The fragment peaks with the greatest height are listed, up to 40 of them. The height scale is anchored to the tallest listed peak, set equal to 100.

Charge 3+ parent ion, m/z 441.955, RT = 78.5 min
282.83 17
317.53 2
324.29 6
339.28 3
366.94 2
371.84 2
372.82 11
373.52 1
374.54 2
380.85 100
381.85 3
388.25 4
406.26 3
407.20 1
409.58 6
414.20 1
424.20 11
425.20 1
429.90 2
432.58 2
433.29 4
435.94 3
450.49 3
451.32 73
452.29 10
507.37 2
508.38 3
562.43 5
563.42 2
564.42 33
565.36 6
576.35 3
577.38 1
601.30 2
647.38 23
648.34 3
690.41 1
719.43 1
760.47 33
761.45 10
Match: [TMTpro]-PSSALLK[TMTpro] (prob. 30%) or [TMTpro]-DGVALLK[TMTpro] (prob. 25%) or [TMTpro]-TPGSLLK[TMTpro] (prob. 15%) or another sequence or form (prob. 30%)
Another sequence also explains some of the peaks.
Observed mass: 1322.843 Da
Labelled peaks under the best match:
y1: 451.32
y2: 564.42
y2++: 282.83
y3++: 339.28
b3: 576.35
b4: 647.38
b4++: 324.29
b5: 760.47
b5++: 380.85
y1-H2O: 433.29
y1 isotope: 452.29
y2 isotope: 565.36
b4 isotope: 648.34
b5 isotope: 761.45

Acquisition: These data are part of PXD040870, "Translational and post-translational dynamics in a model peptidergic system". The material is from Rattus norvegicus. Sample conditions: strain: Sprague Dawley; material: supraoptic nucleus (neuronal cell bodies); group: treatments mixed within TMT plex: control and 48 h water deprivation; fraction: 12. Proteolytic enzyme: trypsin. Spectra from Orbitrap Fusion Lumos, fragmentation method CID. MS2 resolution: low (0.5 m/z tolerance).